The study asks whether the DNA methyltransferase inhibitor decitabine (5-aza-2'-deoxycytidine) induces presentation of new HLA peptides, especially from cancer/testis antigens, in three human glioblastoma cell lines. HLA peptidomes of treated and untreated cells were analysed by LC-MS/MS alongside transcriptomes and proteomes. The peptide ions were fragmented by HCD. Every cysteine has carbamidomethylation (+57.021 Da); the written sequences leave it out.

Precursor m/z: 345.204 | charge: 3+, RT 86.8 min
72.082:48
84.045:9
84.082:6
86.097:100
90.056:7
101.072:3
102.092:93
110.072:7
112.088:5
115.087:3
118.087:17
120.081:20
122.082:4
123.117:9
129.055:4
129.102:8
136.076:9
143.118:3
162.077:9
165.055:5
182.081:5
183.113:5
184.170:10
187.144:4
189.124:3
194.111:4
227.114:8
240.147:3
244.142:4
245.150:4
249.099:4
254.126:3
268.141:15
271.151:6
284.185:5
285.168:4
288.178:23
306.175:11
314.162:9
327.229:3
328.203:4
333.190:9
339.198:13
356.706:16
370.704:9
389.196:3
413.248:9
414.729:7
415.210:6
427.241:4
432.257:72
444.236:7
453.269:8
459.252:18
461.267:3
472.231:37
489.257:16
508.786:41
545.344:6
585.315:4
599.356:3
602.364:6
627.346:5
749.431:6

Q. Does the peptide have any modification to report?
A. No reportable modification.

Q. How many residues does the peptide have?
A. Number of residues: 9.

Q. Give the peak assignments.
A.
86.097: immonium L/I
432.257: y4
72.082: immonium V
472.231: b4-NH3
120.081: immonium F
118.087: y1
489.257: b4
268.141: b2-NH3
339.198: precursor-H2O^3+
84.045: immonium Q-NH3
453.269: y8^2+
414.729: b7-NH3^2+
602.364: y6
415.210: b3-NH3
545.344: y5
749.431: y7
112.088: immonium R-NH3
585.315: b5-NH3
328.203: y3-NH3
244.142: int(SR)
285.168: b2
101.072: a1
189.124: y2

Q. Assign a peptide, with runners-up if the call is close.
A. QRFGLSRAV
Estimated confidence: 99%